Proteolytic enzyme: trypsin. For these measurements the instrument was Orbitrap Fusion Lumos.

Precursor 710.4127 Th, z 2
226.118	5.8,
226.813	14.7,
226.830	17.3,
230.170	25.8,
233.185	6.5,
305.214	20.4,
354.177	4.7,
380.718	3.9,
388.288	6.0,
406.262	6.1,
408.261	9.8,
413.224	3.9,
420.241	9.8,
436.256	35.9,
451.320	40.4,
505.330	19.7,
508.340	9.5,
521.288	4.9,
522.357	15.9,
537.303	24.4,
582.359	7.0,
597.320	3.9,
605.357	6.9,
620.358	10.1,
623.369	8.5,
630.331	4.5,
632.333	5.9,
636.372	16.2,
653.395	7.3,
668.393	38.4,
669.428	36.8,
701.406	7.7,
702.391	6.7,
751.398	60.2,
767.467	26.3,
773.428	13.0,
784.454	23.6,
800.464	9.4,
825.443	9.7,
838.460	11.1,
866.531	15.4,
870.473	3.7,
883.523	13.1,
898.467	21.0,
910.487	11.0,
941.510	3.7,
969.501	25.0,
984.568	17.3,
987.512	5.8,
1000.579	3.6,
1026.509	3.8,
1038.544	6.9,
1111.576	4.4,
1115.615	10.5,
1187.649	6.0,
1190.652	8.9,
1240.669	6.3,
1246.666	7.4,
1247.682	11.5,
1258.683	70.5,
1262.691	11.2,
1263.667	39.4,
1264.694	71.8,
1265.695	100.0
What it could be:
1. [TMTpro]-MTVDFAK[TMTpro]: almost certain
Intensity explained: 37% | Backbone bonds with an ion: 6 of 6 | Residues whose order the peaks leave open: none
Ions assigned:
226.118	5.8 n/a,
226.813	14.7 n/a,
226.830	17.3 n/a,
230.170	25.8 n/a,
233.185	6.5 n/a,
305.214	20.4 intact tag,
354.177	4.7 n/a,
380.718	3.9 n/a,
388.288	6.0 n/a,
406.262	6.1 n/a,
408.261	9.8 a1,
413.224	3.9 n/a,
420.241	9.8 n/a,
436.256	35.9 b1,
451.320	40.4 y1,
505.330	19.7 y2-NH3,
508.340	9.5 n/a,
521.288	4.9 n/a,
522.357	15.9 y2,
537.303	24.4 b2,
582.359	7.0 n/a,
597.320	3.9 n/a,
605.357	6.9 n/a,
620.358	10.1 n/a,
623.369	8.5 n/a,
630.331	4.5 n/a,
632.333	5.9 n/a,
636.372	16.2 b3,
653.395	7.3 n/a,
668.393	38.4 n/a,
669.428	36.8 y3,
701.406	7.7 p-H2O++,
702.391	6.7 n/a,
751.398	60.2 b4,
767.467	26.3 n/a,
773.428	13.0 n/a,
784.454	23.6 y4,
800.464	9.4 n/a,
825.443	9.7 n/a,
838.460	11.1 n/a,
866.531	15.4 n/a,
870.473	3.7 a5,
883.523	13.1 y5,
898.467	21.0 b5,
910.487	11.0 n/a,
941.510	3.7 a6,
969.501	25.0 b6,
984.568	17.3 y6,
987.512	5.8 n/a,
1000.579	3.6 n/a,
1026.509	3.8 n/a,
1038.544	6.9 n/a,
1111.576	4.4 n/a,
1115.615	10.5 n/a,
1187.649	6.0 n/a,
1190.652	8.9 n/a,
1240.669	6.3 n/a,
1246.666	7.4 n/a,
1247.682	11.5 n/a,
1258.683	70.5 n/a,
1262.691	11.2 n/a,
1263.667	39.4 n/a,
1264.694	71.8 n/a,
1265.695	100.0 n/a
Probably co-isolated: [TMTpro]-TVYVVPQQHAWIVER, charge 3, m/z 710.40; its peaks: 668.39 (b3); 702.39 (y5); 767.47 (b4); 773.43 (y6); 866.53 (b5); 910.49 (y7); 1038.54 (y8); 1263.67 (y10)